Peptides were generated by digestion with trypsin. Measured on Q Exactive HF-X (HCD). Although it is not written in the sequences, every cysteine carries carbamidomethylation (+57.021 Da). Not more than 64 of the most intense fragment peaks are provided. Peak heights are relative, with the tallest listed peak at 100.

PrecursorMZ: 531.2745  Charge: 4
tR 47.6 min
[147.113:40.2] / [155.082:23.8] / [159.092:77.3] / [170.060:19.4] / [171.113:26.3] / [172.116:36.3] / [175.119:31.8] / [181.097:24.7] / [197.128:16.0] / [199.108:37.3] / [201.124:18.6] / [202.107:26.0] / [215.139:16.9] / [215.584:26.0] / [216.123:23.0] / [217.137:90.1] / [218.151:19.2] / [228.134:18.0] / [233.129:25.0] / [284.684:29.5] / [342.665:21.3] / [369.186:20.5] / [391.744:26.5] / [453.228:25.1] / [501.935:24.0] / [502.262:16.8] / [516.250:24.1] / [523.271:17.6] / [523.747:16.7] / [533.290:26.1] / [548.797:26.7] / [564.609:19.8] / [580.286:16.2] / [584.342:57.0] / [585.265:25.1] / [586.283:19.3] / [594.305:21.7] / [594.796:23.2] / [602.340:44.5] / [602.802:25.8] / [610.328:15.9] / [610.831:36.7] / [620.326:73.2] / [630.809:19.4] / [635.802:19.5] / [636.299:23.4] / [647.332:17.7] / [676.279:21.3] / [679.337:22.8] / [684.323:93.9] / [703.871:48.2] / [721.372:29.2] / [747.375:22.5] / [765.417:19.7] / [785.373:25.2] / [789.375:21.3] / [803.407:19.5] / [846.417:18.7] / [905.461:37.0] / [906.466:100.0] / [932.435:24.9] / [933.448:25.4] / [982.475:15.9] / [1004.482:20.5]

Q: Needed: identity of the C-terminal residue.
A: R, that is, arginine.

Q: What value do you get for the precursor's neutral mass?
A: It comes to 2121.069 Da, via (m/z − 1.00728) × 4.

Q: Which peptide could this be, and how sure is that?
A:
  KSITATYPTLNFTPHQM(ox)R (prob. 99%)

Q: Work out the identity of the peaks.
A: y1 = 175.119; b2-NH3 = 199.108; y5^2+ = 342.665; y11^3+ = 453.228; y4-CH4SO = 523.271; y8^2+ = 523.747; y9^2+ = 580.286; b6-H2O = 584.342; y5-CH4SO = 620.326; y10^2+ = 630.809; y11^2+ = 679.337; y5 = 684.323; y6-CH4SO = 721.372; b7 = 765.417; y6 = 785.373; y7 = 932.435

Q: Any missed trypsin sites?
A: 1; cleavage was missed after K1.

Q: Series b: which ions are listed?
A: b7.

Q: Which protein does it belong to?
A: Histone H1 (Esi_0442_0012, D7G189), residues 32 to 49; the same sequence is also encoded elsewhere (other genes: 2).